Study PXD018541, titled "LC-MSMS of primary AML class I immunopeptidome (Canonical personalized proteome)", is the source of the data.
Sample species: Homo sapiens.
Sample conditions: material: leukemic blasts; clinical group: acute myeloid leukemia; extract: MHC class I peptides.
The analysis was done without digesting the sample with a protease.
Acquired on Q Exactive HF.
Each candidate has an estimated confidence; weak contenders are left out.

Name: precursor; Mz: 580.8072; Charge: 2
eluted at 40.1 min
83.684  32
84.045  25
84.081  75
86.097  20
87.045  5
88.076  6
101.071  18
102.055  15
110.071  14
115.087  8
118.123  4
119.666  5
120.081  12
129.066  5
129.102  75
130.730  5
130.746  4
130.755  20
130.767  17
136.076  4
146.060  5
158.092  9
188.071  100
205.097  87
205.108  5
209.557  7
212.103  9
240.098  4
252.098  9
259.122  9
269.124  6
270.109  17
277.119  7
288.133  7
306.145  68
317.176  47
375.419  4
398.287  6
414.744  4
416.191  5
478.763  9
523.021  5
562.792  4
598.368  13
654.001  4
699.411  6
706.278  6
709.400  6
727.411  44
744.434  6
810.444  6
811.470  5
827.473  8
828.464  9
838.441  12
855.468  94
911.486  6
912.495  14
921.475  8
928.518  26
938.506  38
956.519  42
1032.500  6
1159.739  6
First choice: KLRAEEQTW
Estimated probability: 95%
Molecular formula: C51H81N15O16
Mass error: +1.1 ppm
Cleavages seen: 5 of 8
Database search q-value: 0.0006
Protein match: Gametogenetin-binding protein 2 (GGNBP2, Q9H3C7)
Protein positions: 316-324
Species: Homo sapiens
Residues the ladder does not order: K1-R3, A4-E5
Peak identities:
83.684  32 "unassigned"
84.045  25 "imm E-H2O"
84.081  75 "imm K-NH3"
86.097  20 "imm L/I"
87.045  5 "unassigned"
88.076  6 "unassigned"
101.071  18 "imm Q"
102.055  15 "imm E"
110.071  14 "unassigned"
115.087  8 "unassigned"
118.123  4 "unassigned"
119.666  5 "unassigned"
120.081  12 "unassigned"
129.066  5 "unassigned"
129.102  75 "unassigned"
130.730  5 "unassigned"
130.746  4 "unassigned"
130.755  20 "unassigned"
130.767  17 "unassigned"
136.076  4 "unassigned"
146.060  5 "unassigned"
158.092  9 "unassigned"
188.071  100 "unassigned"
205.097  87 "y1"
205.108  5 "unassigned"
209.557  7 "unassigned"
212.103  9 "unassigned"
240.098  4 "unassigned"
252.098  9 "unassigned"
259.122  9 "unassigned"
269.124  6 "unassigned"
270.109  17 "unassigned"
277.119  7 "unassigned"
288.133  7 "y2-H2O"
306.145  68 "y2"
317.176  47 "unassigned"
375.419  4 "unassigned"
398.287  6 "b3"
414.744  4 "unassigned"
416.191  5 "y3-H2O"
478.763  9 "b8++"
523.021  5 "unassigned"
562.792  4 "unassigned"
598.368  13 "b5"
654.001  4 "unassigned"
699.411  6 "a6"
706.278  6 "unassigned"
709.400  6 "b6-H2O"
727.411  44 "b6"
744.434  6 "unassigned"
810.444  6 "unassigned"
811.470  5 "unassigned"
827.473  8 "a7"
828.464  9 "unassigned"
838.441  12 "b7-NH3"
855.468  94 "b7"
911.486  6 "unassigned"
912.495  14 "unassigned"
921.475  8 "unassigned"
928.518  26 "a8"
938.506  38 "b8-H2O"
956.519  42 "b8"
1032.500  6 "unassigned"
1159.739  6 "unassigned"